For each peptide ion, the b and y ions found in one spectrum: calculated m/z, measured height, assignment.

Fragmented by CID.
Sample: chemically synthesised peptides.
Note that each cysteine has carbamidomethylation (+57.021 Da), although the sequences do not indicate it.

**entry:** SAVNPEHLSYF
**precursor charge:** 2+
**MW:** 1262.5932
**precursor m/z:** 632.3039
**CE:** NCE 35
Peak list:
258.145 Th, 6 "b3"
329.150 Th, 28 "y2"
333.666 Th, 1 "y5(2+)"
368.175 Th, 4 "b7(2+)"
372.188 Th, 16 "b4"
398.187 Th, 3 "y6(2+)"
416.182 Th, 7 "y3"
424.717 Th, 3 "b8(2+)"
446.714 Th, 4 "y7(2+)"
468.233 Th, 10 "b9(2+)"
469.241 Th, 8 "b5"
503.735 Th, 25 "y8(2+)"
529.266 Th, 8 "y4"
549.764 Th, 100 "b10(2+)"
553.269 Th, 35 "y9(2+)"
598.283 Th, 6 "b6"
666.325 Th, 4 "y5"
735.342 Th, 10 "b7"
795.367 Th, 3 "y6"
848.426 Th, 6 "b8"
892.420 Th, 38 "y7"
935.458 Th, 37 "b9"
1006.463 Th, 29 "y8"
1098.521 Th, 34 "b10"
1105.531 Th, 4 "y9"
END

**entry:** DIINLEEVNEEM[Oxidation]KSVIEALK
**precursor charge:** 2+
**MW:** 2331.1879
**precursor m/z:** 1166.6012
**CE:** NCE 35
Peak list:
331.234 Th, 6 "y3"
342.202 Th, 5 "b3"
456.245 Th, 22 "b4"
460.277 Th, 38 "y4"
569.329 Th, 41 "b5"
573.361 Th, 43 "y5"
582.321 Th, 6 "y10(2+)"
672.429 Th, 18 "y6"
698.372 Th, 24 "b6"
753.398 Th, 7 "y13(2+)"
759.461 Th, 50 "y7"
787.374 Th, 7 "b13(2+)"
817.919 Th, 20 "y14(2+)"
827.415 Th, 28 "b7"
830.890 Th, 8 "b14(2+)"
880.425 Th, 7 "b15(2+)"
882.440 Th, 23 "y15(2+)"
887.556 Th, 34 "y8"
926.483 Th, 48 "b8"
936.967 Th, 8 "b16(2+)"
938.982 Th, 17 "y16(2+)"
996.004 Th, 60 "y17(2+)"
1001.488 Th, 12 "b17(2+)"
1034.591 Th, 34 "y9"
1037.006 Th, 14 "b18(2+)"
1040.526 Th, 11 "b9"
1052.546 Th, 44 "y18(2+)"
1093.548 Th, 10 "b19(2+)"
1109.088 Th, 58 "y19(2+)"
1169.568 Th, 15 "b10"
1292.677 Th, 30 "y11"
1298.611 Th, 14 "b11"
1406.720 Th, 100 "y12"
1445.646 Th, 9 "b12"
1505.788 Th, 49 "y13"
1573.741 Th, 5 "b13"
1634.831 Th, 40 "y14"
1660.773 Th, 10 "b14"
1759.842 Th, 26 "b15"
1763.873 Th, 29 "y15"
1872.926 Th, 13 "b16"
1876.957 Th, 6 "y16"
1991.000 Th, 7 "y17"
END

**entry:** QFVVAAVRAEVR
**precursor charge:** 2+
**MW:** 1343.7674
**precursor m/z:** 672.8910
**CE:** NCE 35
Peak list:
274.187 Th, 49 "y2"
276.134 Th, 6 "b2"
365.222 Th, 1 "y6(2+)"
375.203 Th, 8 "b3"
403.230 Th, 1 "y3"
436.259 Th, 1 "y8(2+)"
436.261 Th, 1 "b8(2+)"
474.267 Th, 6 "y4"
474.271 Th, 6 "b4"
485.793 Th, 2 "y9(2+)"
535.327 Th, 7 "y10(2+)"
536.301 Th, 3 "b10(2+)"
545.308 Th, 5 "b5"
608.862 Th, 8 "y11(2+)"
616.345 Th, 11 "b6"
630.368 Th, 6 "y5"
715.414 Th, 3 "b7"
729.437 Th, 2 "y6"
800.474 Th, 3 "y7"
871.511 Th, 10 "y8"
871.515 Th, 10 "b8"
942.552 Th, 3 "b9"
970.579 Th, 4 "y9"
1069.648 Th, 2 "y10"
1071.595 Th, 100 "b10"
1170.663 Th, 15 "b11"
1216.716 Th, 9 "y11"
END

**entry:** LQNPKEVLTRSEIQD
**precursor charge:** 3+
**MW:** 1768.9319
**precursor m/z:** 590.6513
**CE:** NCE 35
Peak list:
242.150 Th, 6 "b2"
262.103 Th, 6 "y2"
291.174 Th, 1 "b5(2+)"
356.193 Th, 2 "b3"
374.185 Th, 1 "y6(2+)"
375.187 Th, 3 "y3"
405.229 Th, 2 "b7(2+)"
453.246 Th, 2 "b4"
461.771 Th, 7 "b8(2+)"
481.251 Th, 2 "y8(2+)"
504.230 Th, 5 "y4"
512.295 Th, 3 "b9(2+)"
581.341 Th, 25 "b5"
591.262 Th, 1 "y5"
659.354 Th, 1 "y11(2+)"
698.383 Th, 17 "b12(2+)"
707.880 Th, 3 "y12(2+)"
710.383 Th, 2 "b6"
747.363 Th, 4 "y6"
754.925 Th, 100 "b13(2+)"
764.902 Th, 8 "y13(2+)"
809.452 Th, 7 "b7"
818.954 Th, 47 "b14(2+)"
828.931 Th, 1 "y14(2+)"
848.411 Th, 3 "y7"
922.536 Th, 1 "b8"
961.495 Th, 1 "y8"
1023.583 Th, 1 "b9"
1060.563 Th, 1 "y9"
1179.684 Th, 1 "b10"
1317.701 Th, 1 "y11"
1395.759 Th, 1 "b12"
END